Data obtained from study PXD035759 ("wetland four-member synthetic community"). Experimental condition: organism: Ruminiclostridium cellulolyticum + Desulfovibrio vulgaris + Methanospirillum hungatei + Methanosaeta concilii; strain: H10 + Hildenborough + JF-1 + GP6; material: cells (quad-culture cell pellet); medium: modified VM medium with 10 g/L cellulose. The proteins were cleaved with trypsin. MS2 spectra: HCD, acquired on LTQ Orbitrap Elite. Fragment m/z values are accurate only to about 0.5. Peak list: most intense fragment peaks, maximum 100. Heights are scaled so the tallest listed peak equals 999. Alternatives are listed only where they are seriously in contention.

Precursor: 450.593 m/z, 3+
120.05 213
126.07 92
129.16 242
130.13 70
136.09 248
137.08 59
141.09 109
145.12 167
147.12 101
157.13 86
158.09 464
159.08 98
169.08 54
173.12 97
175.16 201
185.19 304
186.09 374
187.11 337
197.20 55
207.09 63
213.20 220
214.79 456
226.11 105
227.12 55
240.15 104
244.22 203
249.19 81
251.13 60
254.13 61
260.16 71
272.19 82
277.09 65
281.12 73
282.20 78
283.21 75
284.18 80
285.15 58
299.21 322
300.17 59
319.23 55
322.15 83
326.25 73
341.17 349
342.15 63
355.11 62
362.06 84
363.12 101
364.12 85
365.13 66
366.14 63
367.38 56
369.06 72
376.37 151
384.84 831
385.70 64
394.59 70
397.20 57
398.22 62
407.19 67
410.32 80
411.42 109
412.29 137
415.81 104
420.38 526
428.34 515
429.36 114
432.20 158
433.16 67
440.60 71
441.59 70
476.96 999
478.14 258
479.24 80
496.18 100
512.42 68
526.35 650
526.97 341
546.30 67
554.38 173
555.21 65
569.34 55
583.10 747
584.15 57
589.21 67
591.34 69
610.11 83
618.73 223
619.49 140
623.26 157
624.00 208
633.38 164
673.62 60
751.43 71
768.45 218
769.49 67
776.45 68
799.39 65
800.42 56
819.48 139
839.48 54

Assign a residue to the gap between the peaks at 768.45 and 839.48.
The match is alanine (A): gap 71.03, residue mass 71.04.

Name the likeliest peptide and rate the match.
NALVLAPQDPRR, confident

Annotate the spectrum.
y8^2+	476.96
y6^2+	384.84
y10^2+	583.10
y9^2+	526.35
y7^2+	420.38
y3	428.34
a2	158.09
y3^2+	214.79
b2	186.09
b3	299.21
y11^2+	618.73
y6	768.45
y1	175.16
y3 13C	429.36
y1-H2O	157.13
y4^2+	272.19
y3-H2O	410.32
b3-NH3	282.20
y6 13C	769.49
b4	398.22
b2-NH3	169.08
y7	839.48

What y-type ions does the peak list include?
y1, y3, y4, y6, y7, y8, y9, y10 and y11.